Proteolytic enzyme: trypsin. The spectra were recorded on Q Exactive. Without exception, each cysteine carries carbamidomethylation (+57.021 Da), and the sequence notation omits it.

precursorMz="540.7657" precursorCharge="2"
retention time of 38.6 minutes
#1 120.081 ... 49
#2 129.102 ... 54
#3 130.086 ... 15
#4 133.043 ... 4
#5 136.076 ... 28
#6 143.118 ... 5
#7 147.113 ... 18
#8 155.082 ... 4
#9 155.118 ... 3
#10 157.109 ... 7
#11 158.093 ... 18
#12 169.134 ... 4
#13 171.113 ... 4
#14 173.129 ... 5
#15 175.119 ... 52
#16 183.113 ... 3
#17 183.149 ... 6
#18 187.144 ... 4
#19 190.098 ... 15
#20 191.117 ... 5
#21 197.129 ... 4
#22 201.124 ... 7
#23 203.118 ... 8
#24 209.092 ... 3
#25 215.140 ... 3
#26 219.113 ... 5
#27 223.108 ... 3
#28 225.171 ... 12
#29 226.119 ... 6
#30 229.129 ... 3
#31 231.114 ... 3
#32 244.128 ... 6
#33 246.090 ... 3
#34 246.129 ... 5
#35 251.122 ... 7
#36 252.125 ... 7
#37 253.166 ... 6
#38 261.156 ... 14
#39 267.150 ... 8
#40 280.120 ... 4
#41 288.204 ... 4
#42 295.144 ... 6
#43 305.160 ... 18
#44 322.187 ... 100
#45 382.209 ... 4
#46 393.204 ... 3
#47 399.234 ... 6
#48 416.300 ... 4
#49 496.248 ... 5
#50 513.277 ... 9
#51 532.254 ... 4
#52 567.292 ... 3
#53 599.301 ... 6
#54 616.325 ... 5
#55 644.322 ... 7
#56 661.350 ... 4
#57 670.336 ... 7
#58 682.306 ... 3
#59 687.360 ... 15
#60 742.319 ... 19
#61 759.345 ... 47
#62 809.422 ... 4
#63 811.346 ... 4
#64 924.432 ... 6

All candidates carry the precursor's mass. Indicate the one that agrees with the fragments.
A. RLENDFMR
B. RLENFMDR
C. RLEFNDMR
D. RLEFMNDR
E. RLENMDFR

Answer: E, RLENMDFR. Matched b and y fragment ions: 6 for A, 6 for B, 5 for C, 5 for D and 9 for E.

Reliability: confident, 99%
Ions assigned: 120.08: imm F, 157.11: y1-H2O+, 158.09: y1-NH3+, 175.12: y1+, 246.09: int. NM, 253.17: b2-NH3+, 305.16: y2-NH3+, 322.19: y2+, 382.21: b3-NH3+, 399.23: b3+, 496.25: b4-NH3+, 513.28: b4+, 532.25: parent-NH3++, 616.33: a5+, 644.32: b5+, 682.31: y5+, 742.32: b6-NH3+, 759.35: b6+, 811.35: y6+, 924.43: y7+